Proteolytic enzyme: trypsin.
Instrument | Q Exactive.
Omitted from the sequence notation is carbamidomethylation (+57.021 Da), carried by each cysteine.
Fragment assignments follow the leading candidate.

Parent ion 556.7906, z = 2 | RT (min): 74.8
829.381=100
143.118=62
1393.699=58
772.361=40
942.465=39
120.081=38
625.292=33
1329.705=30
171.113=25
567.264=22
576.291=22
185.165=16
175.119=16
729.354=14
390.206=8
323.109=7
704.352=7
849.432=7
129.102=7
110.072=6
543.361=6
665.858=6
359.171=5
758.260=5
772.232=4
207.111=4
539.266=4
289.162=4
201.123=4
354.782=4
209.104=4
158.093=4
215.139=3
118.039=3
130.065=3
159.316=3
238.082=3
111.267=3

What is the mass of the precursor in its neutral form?
1111.567 Da, where the mass equals 2 times (m/z − 1.00728).

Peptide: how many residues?
Residues: 10.

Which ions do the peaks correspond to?
175.12 → y1
625.29 → y5
772.36 → y6
829.38 → y7
942.47 → y8
171.11 → b2
704.35 → b7
158.09 → y1-NH3
143.12 → a2
120.08 → imm F

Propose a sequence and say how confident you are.
GILGFSESFR
P(correct): 99%

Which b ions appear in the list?
b2 and b7.